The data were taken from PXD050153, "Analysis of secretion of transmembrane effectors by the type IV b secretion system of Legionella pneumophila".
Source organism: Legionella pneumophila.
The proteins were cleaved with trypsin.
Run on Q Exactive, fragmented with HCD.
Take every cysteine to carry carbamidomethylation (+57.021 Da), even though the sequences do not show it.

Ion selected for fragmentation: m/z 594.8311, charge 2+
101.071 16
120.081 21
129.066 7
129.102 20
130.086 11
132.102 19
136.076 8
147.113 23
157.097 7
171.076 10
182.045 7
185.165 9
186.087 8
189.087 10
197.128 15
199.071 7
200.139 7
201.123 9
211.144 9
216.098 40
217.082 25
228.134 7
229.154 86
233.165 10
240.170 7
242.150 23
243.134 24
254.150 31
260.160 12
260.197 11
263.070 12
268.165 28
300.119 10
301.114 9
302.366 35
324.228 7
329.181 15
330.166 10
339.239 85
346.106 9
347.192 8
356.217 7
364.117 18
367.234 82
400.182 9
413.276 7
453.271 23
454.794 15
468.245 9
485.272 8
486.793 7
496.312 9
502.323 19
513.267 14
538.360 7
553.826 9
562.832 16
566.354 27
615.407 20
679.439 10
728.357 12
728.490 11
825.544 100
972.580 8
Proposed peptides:
#1 TDM[+15.9949]PLIEIIK | secure
Monoisotopic mass: 1187.6472 Da
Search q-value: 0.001
Neutral mass: 1187.648 Da
Stretches of unproven order: T1-D2, E7-I8
Peak identities: 825.54 y7, 566.35 int PLIEI, 217.08 b2, 147.11 y1, 453.27 int PLIE, 129.10 y1-H2O, 615.41 y5, 502.32 y4, 364.12 b3, 562.83 precursor-CH4SO++, 454.79 y8-CH4SO++, 130.09 y1-NH3, 260.20 y2, 728.49 y6, 300.12 b3-CH4SO, 189.09 a2, 679.44 int PLIEII, 346.11 b3-H2O, 972.58 y8, 413.28 y7++, 324.23 int PLI, 486.79 y8++, 199.07 b2-H2O, 356.22 int LIE